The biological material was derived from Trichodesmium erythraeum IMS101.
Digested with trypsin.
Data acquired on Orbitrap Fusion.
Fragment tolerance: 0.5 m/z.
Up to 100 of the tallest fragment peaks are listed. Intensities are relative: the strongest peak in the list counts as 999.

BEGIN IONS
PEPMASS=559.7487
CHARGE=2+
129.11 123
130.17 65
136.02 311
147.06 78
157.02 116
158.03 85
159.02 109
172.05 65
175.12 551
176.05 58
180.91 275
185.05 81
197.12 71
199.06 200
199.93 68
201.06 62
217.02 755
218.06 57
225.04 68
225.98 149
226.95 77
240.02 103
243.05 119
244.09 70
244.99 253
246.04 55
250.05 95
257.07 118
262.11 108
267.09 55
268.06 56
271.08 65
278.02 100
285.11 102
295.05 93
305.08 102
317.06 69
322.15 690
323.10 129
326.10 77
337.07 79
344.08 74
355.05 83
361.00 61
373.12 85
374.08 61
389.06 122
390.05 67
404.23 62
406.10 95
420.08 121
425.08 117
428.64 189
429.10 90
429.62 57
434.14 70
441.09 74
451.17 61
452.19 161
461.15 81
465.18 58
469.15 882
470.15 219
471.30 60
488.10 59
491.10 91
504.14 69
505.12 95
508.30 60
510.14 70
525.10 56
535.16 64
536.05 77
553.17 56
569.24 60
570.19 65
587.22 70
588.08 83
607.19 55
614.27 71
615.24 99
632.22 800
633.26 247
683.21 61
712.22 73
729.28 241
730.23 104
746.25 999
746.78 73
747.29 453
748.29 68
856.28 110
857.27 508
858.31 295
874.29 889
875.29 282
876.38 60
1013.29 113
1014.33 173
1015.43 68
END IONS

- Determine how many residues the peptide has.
  Residues: 8.

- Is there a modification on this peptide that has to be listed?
  Negative.

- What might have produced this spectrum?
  {"DEQNYFFR": "99%"}

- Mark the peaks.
  136.02 = immonium Y, 157.02 = y1-H2O, 175.12 = y1, 217.02 = a2, 244.99 = b2, 305.08 = y2-NH3, 322.15 = y2, 355.05 = b3-H2O, 373.12 = b3, 451.17 = y3-H2O, 452.19 = y3-NH3, 469.15 = y3, 470.15 = y3 13C, 614.27 = y4-H2O, 615.24 = y4-NH3, 632.22 = y4, 633.26 = y4 13C, 729.28 = y5-NH3, 730.23 = y5-NH3 13C, 746.25 = y5, 857.27 = y6-NH3, 858.31 = y6-NH3 13C, 874.29 = y6, 875.29 = y6 13C

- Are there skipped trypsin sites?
  Zero missed sites.

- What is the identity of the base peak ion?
  m/z 746.25 is labelled y5, which refers to the last 5 residues (NYFFR), charge 1+.